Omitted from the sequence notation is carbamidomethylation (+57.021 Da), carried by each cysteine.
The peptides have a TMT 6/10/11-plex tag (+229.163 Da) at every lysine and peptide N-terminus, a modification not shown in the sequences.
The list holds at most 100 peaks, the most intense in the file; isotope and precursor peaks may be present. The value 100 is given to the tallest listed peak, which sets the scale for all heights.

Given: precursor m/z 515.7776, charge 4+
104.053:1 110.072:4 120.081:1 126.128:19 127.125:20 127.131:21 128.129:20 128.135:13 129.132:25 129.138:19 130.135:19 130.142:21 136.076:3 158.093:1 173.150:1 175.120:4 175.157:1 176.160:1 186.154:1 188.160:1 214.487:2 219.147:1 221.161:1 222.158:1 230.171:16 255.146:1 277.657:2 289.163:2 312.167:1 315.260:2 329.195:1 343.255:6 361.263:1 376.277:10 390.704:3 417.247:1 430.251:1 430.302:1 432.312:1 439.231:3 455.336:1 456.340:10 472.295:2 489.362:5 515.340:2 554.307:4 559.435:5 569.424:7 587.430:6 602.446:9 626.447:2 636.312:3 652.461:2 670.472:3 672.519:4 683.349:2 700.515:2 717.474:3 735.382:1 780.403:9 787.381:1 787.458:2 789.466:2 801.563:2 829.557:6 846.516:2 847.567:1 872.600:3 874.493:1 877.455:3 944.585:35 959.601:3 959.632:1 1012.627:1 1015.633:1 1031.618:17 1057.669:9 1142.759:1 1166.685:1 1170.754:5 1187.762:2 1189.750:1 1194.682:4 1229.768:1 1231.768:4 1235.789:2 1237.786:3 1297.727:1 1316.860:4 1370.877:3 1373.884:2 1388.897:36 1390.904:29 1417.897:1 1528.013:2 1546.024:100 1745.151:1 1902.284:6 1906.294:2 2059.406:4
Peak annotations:
ion	m/z
imm M	104.053
reporter	126.128
reporter	127.125
reporter	127.131
reporter	128.129
reporter	128.135
reporter	129.132
reporter	129.138
reporter	130.135
reporter	130.142
imm Y	136.076
y1-NH3	158.093
y1	175.120
whole tag	230.171
y2-NH3	255.146
y3-NH3	312.167
a1	315.260
y3	329.195
b1	343.255
y6	636.312
y7	735.382
b5	1031.618
a6	1166.685
b6	1194.682
Top candidate: IDKTDYMVGSYGPR
Estimated probability: 0.90
Lower-ranked matches: none
Mods: only the fixed ones
Elemental formula: C86[13C]8H148N20[15N]2O27S
Bonds covered: 7 of 13
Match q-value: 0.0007
Organism: Homo sapiens
Observed mass: 2059.081 Da
Order not shown by the fragments: D2-D5, G9-Y11, G12-P13

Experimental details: Source species: Homo sapiens. Protease: trypsin. Instrument | Q Exactive HF-X. These are deconvoluted peaks, so an ion of higher charge, the precursor included, can appear at its 1+ m/z.